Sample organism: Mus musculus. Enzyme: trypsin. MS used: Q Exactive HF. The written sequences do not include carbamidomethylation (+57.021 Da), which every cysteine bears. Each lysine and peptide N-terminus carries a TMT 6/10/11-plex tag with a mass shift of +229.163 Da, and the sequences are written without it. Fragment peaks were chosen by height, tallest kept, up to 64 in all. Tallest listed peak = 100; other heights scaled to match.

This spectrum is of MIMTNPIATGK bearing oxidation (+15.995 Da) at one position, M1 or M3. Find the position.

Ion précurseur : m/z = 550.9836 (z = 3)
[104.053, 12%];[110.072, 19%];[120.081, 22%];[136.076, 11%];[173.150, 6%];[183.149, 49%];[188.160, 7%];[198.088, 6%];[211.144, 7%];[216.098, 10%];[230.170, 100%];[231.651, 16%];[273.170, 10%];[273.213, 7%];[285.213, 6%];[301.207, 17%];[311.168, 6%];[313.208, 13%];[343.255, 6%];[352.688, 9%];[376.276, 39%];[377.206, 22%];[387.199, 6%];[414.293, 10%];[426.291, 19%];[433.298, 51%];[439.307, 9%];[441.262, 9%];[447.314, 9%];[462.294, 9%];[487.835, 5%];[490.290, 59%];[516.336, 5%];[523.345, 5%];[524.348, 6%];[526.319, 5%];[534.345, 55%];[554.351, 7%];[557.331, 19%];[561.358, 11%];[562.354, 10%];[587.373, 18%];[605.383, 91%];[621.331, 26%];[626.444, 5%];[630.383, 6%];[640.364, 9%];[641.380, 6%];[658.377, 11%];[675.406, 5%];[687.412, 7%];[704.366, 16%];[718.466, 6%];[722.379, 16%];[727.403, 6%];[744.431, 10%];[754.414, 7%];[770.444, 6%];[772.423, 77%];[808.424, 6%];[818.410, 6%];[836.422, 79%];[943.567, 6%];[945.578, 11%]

The site turns out to be M1: M(+15.99)IMTNPIATGK. Checked against b1 at 377.206 and b2 at 490.290: M1 fits, no fit for M3.

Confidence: secure
Peak assignments: 376.276 is y1 | 433.298 is y2 | 534.345 is y3 | 605.383 is y4 | 718.466 is y5 | 377.206 is b1 | 490.290 is b2 | 621.331 is b3 | 722.379 is b4 | 836.422 is b5 | 516.336 is y3-H2O | 587.373 is y4-H2O | 426.291 is b2-CH4SO | 557.331 is b3-CH4SO | 658.377 is b4-CH4SO | 704.366 is b4-H2O | 772.423 is b5-CH4SO | 818.410 is b5-H2O | 462.294 is a2 | 808.424 is a5 | 183.149 is int. PI-CO | 198.088 is int. TN-H2O | 211.144 is int. PI | 216.098 is int. TN | 104.053 is immonium M | 230.170 is intact tag